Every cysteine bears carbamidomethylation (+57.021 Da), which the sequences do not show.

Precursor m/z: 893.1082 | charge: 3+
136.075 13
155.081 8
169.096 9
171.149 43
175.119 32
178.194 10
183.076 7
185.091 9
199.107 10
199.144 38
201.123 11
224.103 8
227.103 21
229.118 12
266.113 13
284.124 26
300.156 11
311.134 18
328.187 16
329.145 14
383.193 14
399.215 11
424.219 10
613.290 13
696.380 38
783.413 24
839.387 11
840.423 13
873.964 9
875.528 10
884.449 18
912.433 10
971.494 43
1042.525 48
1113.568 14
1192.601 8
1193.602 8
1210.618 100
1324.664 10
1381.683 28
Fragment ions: y1 at 175.12 | y3 at 399.22 | y6 at 696.38 | y7 at 783.41 | y8 at 884.45 | y9 at 971.49 | y10 at 1042.53 | y11 at 1113.57 | y12 at 1210.62 | y13 at 1324.66 | y14 at 1381.68 | b2 at 199.14 | b3 at 328.19 | y12-H2O at 1192.60 | y12-NH3 at 1193.60 | a2 at 171.15 | internal PA at 169.10 | internal PS at 185.09 | internal EP-CO at 199.11 | internal SI at 201.12 | internal EP at 227.10 | internal VE at 229.12 | internal VEA at 300.16 | internal PSGS at 329.15
Potential peptides:
  VVEATEPEPSGSIGNPAASTSPSLSHR - 99%
Modified residues: none | Theoretical neutral mass: 2676.2991 Da | Error: +1.4 ppm | Bond coverage: 13 of 26 | Taxon: Mus musculus | Order taken from the database: A4-I13, P22-L24, S25-H26

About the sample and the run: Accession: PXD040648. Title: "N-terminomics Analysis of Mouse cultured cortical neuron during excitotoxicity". The biological source of the sample is Mus musculus. Digestion was done with trypsin. The peptide ions were fragmented by HCD; the mass spectrometer was LTQ Orbitrap.